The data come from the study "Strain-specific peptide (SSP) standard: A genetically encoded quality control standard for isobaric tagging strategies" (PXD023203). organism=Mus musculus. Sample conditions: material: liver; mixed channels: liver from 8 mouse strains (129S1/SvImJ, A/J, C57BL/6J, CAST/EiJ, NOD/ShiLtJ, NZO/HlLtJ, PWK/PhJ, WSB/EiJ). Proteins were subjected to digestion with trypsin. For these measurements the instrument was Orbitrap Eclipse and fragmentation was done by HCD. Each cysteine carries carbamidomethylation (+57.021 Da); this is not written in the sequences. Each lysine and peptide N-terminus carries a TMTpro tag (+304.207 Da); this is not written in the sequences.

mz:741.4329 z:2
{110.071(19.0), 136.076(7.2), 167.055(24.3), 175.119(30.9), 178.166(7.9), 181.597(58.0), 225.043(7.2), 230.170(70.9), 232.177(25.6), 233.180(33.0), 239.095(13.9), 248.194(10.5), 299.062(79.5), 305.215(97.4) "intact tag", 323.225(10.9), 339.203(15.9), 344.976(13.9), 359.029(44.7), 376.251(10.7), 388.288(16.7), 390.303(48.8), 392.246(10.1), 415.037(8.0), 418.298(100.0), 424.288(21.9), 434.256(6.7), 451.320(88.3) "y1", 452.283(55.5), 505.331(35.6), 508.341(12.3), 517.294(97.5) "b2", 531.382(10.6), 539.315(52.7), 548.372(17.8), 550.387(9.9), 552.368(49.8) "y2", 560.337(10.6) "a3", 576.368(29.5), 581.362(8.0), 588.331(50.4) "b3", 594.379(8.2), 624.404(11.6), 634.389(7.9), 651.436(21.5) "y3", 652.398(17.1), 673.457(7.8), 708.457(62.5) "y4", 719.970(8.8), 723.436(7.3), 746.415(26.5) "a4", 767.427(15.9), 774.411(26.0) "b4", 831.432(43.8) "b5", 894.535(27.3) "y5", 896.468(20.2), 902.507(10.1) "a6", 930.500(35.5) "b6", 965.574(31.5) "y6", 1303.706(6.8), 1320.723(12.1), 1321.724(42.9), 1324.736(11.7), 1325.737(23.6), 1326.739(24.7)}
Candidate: PDAWGVTK - 99%
PTMs: only the fixed ones
Elemental formula: C56[13C]14H110N12[15N]4O18
Monoisotopic mass: 1480.8535 Da
Error: -1.5 ppm
Explained intensity: 37%
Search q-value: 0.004
Protein's organism: Mus musculus
Measured neutral mass: 1480.851 Da
Stretches of unproven order: P1-D2